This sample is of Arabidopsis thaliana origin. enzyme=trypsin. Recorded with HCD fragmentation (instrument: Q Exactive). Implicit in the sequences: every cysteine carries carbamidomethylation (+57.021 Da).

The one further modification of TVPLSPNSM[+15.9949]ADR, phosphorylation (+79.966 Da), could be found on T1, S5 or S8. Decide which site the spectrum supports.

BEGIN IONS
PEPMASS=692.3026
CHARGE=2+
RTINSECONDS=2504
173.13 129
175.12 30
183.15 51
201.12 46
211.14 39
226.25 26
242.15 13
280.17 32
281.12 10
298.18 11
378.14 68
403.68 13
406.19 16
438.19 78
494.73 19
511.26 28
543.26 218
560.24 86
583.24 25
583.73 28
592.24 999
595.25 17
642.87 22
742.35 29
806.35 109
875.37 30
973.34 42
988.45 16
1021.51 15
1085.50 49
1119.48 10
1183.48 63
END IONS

The location is S5: TVPLS[+79.9663]PNSM[+15.9949]ADR. Compatible with y7^2 at 403.68, y5 at 595.25 and y7 at 806.35: S5. Not compatible: S8. Checked against b2 at 201.12, y10^2 at 592.24 and y10 at 1183.48: S5 fits, no fit for T1.

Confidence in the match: 99%
Assigned peaks: a2 = 173.13, y1 = 175.12, internal-PL-CO = 183.15, b2 = 201.12, internal-PL = 211.14, b3-H2O = 280.17, b3 = 298.18, internal-PLS[+79.9663] = 378.14, y7^2 = 403.68, y8-H3PO4^2 = 438.19, y9-H3PO4^2 = 494.73, y10-H3PO4^2 = 543.26, b5-H2O = 560.24, y10-H2O^2 = 583.24, y10-NH3^2 = 583.73, y10^2 = 592.24, y5 = 595.25, y7-CH4SO = 742.35, y7 = 806.35, y8-H3PO4 = 875.37, y8 = 973.34, y9-H3PO4 = 988.45, y10-H3PO4 = 1085.50, y10-CH4SO = 1119.48, y10 = 1183.48